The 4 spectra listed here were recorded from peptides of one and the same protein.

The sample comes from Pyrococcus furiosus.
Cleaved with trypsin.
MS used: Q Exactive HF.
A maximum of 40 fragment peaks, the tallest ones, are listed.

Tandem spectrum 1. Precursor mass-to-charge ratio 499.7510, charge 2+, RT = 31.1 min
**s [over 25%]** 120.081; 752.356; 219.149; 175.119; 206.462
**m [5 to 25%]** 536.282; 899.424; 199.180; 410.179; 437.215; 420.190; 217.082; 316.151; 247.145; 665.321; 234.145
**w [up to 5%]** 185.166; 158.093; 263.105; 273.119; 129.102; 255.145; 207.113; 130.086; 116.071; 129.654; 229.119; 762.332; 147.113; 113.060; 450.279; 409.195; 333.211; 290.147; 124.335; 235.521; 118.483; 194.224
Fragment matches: 175.119 (y1), 290.147 (y2), 437.215 (y3), 536.282 (y4), 665.321 (y5), 752.356 (y6), 899.424 (y7), 247.145 (b2), 158.093 (y1-NH3), 273.119 (y2-NH3), 420.190 (y3-NH3), 219.149 (a2), 217.082 (int. SE), 229.119 (int. EV), 316.151 (int. SEV), 120.081 (imm(F))
Proposed sequence: VFSEVFDR (very strong, 99%)

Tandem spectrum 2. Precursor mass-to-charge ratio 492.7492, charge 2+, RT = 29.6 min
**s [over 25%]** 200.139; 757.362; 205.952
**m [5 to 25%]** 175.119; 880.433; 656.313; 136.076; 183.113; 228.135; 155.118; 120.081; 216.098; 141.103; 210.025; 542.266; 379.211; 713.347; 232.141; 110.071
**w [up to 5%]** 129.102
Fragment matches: 175.119 (y1), 232.141 (y2), 379.211 (y3), 542.266 (y4), 656.313 (y5), 757.362 (y6), 228.135 (b2), 200.139 (a2), 216.098 (int. TN), 120.081 (imm(F)), 136.076 (imm(Y))
Proposed sequence: NITNYFGR (very strong, 99%)

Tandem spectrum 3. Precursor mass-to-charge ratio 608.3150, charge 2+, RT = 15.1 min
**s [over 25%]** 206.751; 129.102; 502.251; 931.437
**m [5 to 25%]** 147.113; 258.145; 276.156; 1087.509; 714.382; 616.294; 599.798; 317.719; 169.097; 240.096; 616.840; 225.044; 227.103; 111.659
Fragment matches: 147.113 (y1), 276.156 (y2), 502.251 (y4), 616.294 (y5), 931.437 (y8), 714.382 (b7), 129.102 (y1-H2O), 258.145 (y2-H2O), 169.097 (b2-NH3), 599.798 (precursor-NH3++), 227.103 (int. PE)
Proposed sequence: KGVSVENPEEK (very strong, 99%)

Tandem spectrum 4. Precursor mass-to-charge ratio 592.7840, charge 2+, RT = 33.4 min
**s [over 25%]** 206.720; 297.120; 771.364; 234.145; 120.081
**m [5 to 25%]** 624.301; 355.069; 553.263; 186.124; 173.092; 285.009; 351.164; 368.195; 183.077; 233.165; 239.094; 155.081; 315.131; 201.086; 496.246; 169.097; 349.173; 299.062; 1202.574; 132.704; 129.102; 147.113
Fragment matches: 147.113 (y1), 234.145 (y2), 349.173 (y3), 496.246 (y4), 553.263 (y5), 624.301 (y6), 771.364 (y7), 201.086 (b2), 315.131 (b3), 129.102 (y1-H2O), 183.077 (b2-H2O), 297.120 (b3-H2O), 173.092 (a2), 120.081 (imm(F))
Proposed sequence: EANVFAGFDSK (very strong, 99%)

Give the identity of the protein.
non-specific serine/threonine protein kinase (PFDSM3638_07980, A0A5C0XTL2).

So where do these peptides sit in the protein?
VFSEVFDR (27-34), EANVFAGFDSK (61-71), NITNYFGR (231-238), KGVSVENPEEK (239-249).

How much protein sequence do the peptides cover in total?
The covered part amounts to 38 of 266 residues (14%).